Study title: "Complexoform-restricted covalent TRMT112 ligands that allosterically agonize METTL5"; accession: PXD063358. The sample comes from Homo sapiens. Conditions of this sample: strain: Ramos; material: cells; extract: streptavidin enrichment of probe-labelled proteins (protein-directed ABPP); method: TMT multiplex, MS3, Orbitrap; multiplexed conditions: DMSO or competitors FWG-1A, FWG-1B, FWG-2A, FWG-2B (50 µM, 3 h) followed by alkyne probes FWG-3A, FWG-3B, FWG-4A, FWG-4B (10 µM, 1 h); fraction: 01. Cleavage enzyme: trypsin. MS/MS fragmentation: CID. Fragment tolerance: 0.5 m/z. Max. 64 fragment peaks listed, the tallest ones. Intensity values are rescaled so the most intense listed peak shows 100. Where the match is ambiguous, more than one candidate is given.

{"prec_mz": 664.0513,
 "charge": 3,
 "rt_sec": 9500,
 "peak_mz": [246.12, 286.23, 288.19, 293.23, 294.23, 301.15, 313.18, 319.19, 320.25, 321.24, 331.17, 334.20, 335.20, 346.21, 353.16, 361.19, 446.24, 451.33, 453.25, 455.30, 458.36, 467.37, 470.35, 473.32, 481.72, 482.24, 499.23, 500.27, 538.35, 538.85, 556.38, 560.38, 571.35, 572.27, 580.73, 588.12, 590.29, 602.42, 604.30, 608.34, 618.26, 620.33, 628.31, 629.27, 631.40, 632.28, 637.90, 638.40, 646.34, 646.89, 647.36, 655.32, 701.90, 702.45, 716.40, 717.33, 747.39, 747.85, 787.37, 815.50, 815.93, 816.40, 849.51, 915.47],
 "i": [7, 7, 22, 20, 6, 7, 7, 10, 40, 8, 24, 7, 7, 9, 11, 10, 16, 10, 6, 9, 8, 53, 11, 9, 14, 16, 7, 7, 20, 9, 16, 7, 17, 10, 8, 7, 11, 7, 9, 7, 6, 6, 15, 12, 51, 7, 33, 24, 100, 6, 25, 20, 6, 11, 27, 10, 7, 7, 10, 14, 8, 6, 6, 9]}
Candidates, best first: {"(tmtpro)-GLVQFLLQAGAQVDAR": "90%"}
Monoisotopic mass: 1989.1332 Da | Share of listed intensity explained: 19% | Bond coverage: 8 of 15 | Organism: Homo sapiens | Observed mass: 1989.132 Da
Fragment annotation: y2 (246.12); a1 (334.20); y3 (361.19); b3-H2O (556.38); y11 2+ or y5-NH3 (571.35); b8 2+ (602.42); b9 2+ (637.90); b11 2+ (701.90); b4 (702.45); y7 (716.40); y7 isotope (717.33); y8 (787.37); b5 (849.51); y9 (915.47)